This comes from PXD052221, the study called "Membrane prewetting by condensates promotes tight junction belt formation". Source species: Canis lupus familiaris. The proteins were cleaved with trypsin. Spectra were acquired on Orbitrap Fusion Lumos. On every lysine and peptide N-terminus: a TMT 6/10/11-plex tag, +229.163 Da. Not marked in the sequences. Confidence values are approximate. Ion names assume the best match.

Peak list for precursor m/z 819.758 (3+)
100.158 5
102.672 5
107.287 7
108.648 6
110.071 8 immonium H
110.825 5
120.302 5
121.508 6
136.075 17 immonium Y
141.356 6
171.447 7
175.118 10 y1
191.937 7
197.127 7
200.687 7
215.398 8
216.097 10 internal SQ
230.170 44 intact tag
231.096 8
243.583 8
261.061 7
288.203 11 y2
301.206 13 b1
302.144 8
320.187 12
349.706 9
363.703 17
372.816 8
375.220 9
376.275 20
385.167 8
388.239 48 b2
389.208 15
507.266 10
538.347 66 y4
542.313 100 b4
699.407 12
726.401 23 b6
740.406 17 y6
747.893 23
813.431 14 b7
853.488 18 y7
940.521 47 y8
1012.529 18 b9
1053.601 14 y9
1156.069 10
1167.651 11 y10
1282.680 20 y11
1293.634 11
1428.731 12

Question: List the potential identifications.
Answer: ASPGPSSQAYDNLSLSDHLLR, probability 0.99

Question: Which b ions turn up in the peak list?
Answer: b1, b2, b4, b6, b7 and b9.

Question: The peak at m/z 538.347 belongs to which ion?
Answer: It is y4 at m/z 538.347: the last 4 residues (HLLR), charge 1+.

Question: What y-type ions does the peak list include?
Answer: y1, y2, y4, y6, y7, y8, y9, y10 and y11.

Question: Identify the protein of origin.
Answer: ubiquitinyl hydrolase 1 (USP9X, A0A8C0S9B9), residues 2143 to 2163 (not unique: other genes encoding it, 7).